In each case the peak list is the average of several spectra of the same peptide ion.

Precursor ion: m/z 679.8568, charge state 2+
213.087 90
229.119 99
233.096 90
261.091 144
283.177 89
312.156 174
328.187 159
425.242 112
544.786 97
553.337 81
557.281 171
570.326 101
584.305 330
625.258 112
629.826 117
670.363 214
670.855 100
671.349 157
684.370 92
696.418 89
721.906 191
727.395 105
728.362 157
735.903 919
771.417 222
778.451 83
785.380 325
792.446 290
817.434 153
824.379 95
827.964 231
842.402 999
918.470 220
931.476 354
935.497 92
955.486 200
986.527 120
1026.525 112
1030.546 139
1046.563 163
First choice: LDVVN(+0.98)FISHGTR (confidence 99%)
Modified residues: deamidation on N5; Theoretical neutral mass: 1357.6990 Da; Matched intensity: 15%; Bonds covered: 6 of 11; Organism: Escherichia coli; Residues the ladder does not order: L1-D2, V4-N5, S8-H9, G10-R12
Identified fragments: y5 = 557.281 | y6 = 670.363 | y7 = 817.434 | b2 = 229.119 | b3 = 328.187 | b9 = 1026.525 | precursor-H2O(2+) = 670.855 | precursor-NH3(2+) = 671.349

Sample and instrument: The sample was obtained from Escherichia coli. For these spectra the fragmentation method was HCD.